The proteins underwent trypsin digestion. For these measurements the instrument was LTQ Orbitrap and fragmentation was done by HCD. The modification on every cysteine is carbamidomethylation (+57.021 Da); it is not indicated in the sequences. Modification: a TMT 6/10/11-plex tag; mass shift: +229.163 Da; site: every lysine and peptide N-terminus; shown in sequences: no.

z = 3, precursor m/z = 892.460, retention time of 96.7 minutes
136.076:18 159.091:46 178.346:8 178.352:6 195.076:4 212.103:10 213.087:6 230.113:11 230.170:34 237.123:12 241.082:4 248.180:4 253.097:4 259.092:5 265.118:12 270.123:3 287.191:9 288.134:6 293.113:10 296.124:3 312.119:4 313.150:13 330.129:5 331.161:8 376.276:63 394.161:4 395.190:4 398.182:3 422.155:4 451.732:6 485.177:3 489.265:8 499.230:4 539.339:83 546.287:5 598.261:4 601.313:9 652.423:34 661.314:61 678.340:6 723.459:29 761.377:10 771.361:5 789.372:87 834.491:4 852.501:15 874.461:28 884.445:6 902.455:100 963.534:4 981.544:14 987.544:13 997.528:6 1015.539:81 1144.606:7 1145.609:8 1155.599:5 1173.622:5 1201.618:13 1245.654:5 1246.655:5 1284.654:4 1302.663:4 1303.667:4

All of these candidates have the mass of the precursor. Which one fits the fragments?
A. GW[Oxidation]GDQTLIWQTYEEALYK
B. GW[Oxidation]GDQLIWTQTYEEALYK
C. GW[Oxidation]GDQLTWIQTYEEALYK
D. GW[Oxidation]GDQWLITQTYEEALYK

B; GW[Oxidation]GDQLIWTQTYEEALYK. Per candidate, the matched b and y ions number 14 for A, 17 for B, 15 for C and 15 for D.

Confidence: strong
Peak identities:
ion	m/z
y1	376.276
y2	539.339
y3	652.423
y4	723.459
y5	852.501
y6	981.544
y7	1144.606
y8	1245.654
b1	287.191
b2	489.265
b3	546.287
b4	661.314
b5	789.372
b6	902.455
b7	1015.539
b8	1201.618
b9	1302.663
y5-H2O	834.491
y6-H2O	963.534
b5-H2O	771.361
b6-H2O	884.445
b7-H2O	997.528
b9-H2O	1284.654
a5	761.377
a6	874.461
a7	987.544
a8	1173.622
int(TQ-H2O)	212.103
int(TQ)	230.113
int(TY-CO)	237.123
int(EE-H2O)	241.082
int(EE)	259.092
int(TY)	265.118
int(WT-H2O)	270.123
int(WT)	288.134
int(YE)	293.113
int(EEA-H2O)	312.119
int(TQT-H2O)	313.150
int(EEA)	330.129
int(TQT)	331.161
int(TYE)	394.161
int(YEE)	422.155
imm Y	136.076
imm W	159.091
tag ion	230.170
y7 isotope	1145.609
y8 isotope	1246.655
b9 isotope	1303.667